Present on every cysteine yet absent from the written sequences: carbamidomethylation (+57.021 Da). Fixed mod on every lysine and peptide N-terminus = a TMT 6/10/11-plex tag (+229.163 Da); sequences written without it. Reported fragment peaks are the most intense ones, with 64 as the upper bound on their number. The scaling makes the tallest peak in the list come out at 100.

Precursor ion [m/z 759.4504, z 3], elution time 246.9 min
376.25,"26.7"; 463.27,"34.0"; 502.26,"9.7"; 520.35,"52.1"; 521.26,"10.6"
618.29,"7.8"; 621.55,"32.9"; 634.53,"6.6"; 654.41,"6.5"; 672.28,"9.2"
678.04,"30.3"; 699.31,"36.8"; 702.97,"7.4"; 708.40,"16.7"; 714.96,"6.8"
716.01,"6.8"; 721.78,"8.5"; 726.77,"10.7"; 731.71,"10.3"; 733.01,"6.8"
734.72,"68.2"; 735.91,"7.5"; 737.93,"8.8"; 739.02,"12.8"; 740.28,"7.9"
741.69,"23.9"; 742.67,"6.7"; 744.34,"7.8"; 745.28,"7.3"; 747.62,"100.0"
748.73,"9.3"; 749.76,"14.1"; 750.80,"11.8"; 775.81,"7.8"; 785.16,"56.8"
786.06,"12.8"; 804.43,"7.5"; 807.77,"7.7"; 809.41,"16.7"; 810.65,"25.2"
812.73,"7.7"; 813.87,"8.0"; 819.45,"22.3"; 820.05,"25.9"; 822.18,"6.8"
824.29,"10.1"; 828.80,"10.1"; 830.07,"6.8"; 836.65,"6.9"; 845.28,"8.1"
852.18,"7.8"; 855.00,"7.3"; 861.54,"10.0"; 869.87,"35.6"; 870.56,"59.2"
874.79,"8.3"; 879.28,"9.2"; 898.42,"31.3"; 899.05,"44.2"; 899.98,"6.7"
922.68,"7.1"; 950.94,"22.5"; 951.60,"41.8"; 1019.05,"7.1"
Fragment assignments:
y1 +K	376.25
y2 +S	463.27
y3 +G	520.35
y5 +ST	708.40
y6 +T	809.41
y14(2+)	830.07
b3 +FLQ	618.29
b9(2+)	621.55
b10(2+) +L	678.04
b11(2+) +L	734.72
b12(2+) +T	785.16
b13(2+) +S	828.80
b14(2+) +T	879.28
y3-18	502.26
b13-18(2+)	819.45
b15-18(2+)	898.42
b16(2+) or y16(2+)	950.94
y3 isotope	521.26
What it could be:
* FLQPWLGLGLLTSTGSK [99%]
Molecular formula: C102[13C]8H176N22[15N]2O27 | Calculated monoisotopic mass: 2275.3346 Da | Explained intensity: 40% | Backbone bonds with an ion: 9 of 16 | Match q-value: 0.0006 | Order taken from the database: F1-Q3, P4-G9

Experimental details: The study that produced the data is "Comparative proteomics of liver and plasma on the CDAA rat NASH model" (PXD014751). Source organism: Rattus norvegicus. The sample was digested using trypsin. Tandem mass spectra were obtained on Orbitrap Fusion Lumos by means of CID fragmentation. Low-resolution MS/MS; allow 0.5 m/z on fragment masses.